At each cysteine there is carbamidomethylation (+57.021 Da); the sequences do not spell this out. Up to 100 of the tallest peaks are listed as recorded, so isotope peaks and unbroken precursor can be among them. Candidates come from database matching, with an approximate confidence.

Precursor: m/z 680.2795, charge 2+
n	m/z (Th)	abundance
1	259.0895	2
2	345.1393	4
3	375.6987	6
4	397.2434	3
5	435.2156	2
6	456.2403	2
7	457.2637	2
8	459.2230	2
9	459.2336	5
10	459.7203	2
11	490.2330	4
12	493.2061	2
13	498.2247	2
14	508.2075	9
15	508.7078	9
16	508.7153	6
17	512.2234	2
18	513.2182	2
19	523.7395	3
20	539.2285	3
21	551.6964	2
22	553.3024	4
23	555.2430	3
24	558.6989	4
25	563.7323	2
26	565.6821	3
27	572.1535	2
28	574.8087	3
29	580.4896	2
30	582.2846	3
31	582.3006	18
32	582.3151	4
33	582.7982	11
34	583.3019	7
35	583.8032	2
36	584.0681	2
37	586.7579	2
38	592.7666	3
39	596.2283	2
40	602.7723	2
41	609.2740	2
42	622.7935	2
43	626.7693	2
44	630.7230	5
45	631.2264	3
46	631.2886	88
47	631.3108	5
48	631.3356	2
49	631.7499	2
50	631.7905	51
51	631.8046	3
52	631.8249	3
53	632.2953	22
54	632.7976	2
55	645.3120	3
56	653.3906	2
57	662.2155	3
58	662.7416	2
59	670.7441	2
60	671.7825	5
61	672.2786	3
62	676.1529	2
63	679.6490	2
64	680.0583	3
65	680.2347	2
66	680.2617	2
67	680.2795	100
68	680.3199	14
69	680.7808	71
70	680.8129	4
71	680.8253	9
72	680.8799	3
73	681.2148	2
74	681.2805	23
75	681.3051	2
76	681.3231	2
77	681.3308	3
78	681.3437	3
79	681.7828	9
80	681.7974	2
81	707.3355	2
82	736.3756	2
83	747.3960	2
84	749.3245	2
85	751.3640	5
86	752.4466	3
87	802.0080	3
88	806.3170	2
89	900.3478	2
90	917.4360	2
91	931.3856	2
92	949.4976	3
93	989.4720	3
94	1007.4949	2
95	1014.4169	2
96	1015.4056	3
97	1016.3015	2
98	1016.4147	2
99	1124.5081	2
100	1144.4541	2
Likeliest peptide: SQEPS(+79.97)PVGS(+79.97)RR (confident)
PTMs: phosphorylation on S5 and phosphorylation on S9 | Mass error: +4.7 ppm | Share of listed intensity explained: 47% | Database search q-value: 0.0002 | Protein's organism: Homo sapiens
Interpreted peaks:
345.14,b3
457.26,y4-H3PO4
459.22,y8-H3PO4++
459.72,y8-H3PO4++ 13C
498.22,y3
508.21,y8++
508.71,y8++ 13C
523.74,y9-H3PO4++
555.24,y4
563.73,y9-H2O++
631.29,precursor-H3PO4++
653.39,y6-H3PO4
680.28,precursor++
680.78,precursor++ 13C
707.34,b7-H3PO4
751.36,y6
900.35,y7-H2O
917.44,y8-H3PO4
1015.41,y8
1016.41,y8 13C
1144.45,y9

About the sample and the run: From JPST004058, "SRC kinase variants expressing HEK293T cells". Origin (species): Homo sapiens. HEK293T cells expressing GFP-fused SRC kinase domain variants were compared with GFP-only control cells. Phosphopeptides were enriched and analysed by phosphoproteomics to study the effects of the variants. Experimental condition: strain: HEK293T; material: cell lysate; extract: TiO2 phosphopeptide enrichment. The protease here was trypsin.